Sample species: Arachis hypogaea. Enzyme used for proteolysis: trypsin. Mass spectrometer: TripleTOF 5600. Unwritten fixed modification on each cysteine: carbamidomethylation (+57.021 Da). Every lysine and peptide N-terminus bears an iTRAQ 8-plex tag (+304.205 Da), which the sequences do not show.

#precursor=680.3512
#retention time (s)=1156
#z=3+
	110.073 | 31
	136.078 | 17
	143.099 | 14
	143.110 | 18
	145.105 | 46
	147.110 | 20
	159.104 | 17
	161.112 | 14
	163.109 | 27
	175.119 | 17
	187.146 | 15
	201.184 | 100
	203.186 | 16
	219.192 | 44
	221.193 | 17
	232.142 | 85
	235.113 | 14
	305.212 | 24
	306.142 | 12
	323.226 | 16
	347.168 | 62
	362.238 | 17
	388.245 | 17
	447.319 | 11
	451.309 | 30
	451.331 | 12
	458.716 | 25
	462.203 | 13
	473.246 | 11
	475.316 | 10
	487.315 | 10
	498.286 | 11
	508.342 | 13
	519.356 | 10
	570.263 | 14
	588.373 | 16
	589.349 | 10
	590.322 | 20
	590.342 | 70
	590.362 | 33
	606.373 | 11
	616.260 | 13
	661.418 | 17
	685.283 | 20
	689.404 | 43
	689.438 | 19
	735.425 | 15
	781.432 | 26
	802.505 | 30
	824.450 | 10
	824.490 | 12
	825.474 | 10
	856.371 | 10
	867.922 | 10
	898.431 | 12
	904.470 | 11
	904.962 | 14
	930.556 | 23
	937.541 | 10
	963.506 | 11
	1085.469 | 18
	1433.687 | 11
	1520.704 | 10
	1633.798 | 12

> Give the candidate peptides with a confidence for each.
TLSFAIADGSRPGN(+0.98)DGR
Confidence: 0.98

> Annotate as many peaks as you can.
175.12 (y1) | 232.14 (y2) | 347.17 (y3) | 462.20 (y4) | 616.26 (y6) | 458.72 (y9²⁺) | 1433.69 (y14) | 1520.70 (y15) | 1633.80 (y16) | 606.37 (b3) | 824.49 (b5) | 904.47 (b15²⁺) | 1085.47 (y11-NH3) | 588.37 (b3-H2O) | 735.43 (b4-H2O) | 305.21 (cleaved tag)

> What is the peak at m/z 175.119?
m/z 175.119 represents y1, namely the last residue (R), charge 1+.

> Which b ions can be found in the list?
b3, b5 and b15.

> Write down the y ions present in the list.
y1, y2, y3, y4, y6, y9, y14, y15 and y16.